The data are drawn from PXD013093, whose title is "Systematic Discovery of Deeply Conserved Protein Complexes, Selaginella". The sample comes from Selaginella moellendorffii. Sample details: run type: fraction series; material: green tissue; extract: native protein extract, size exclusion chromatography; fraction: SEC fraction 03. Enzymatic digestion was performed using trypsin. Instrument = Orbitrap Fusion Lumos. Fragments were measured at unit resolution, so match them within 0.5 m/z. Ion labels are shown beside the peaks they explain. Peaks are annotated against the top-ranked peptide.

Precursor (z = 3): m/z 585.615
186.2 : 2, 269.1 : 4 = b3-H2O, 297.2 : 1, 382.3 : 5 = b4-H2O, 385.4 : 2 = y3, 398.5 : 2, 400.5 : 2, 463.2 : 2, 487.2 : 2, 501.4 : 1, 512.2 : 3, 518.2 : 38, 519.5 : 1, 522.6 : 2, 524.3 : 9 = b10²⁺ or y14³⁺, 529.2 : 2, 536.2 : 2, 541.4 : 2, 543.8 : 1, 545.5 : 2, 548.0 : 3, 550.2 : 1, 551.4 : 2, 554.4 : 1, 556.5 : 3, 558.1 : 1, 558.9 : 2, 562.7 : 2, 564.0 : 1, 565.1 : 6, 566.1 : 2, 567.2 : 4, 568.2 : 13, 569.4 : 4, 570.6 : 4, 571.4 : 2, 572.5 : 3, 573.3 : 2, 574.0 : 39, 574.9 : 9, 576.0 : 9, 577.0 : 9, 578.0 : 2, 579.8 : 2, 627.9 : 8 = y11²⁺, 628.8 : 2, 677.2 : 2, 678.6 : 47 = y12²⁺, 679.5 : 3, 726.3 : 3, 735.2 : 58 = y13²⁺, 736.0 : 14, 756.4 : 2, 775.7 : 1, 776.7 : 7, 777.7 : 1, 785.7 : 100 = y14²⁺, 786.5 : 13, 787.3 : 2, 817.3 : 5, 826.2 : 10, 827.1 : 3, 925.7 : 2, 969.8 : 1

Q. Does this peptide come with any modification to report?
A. No modifications to list.

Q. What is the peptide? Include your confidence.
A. NATLTNDTESDAHPIR
Confidence in the match: 99%
Runners-up: none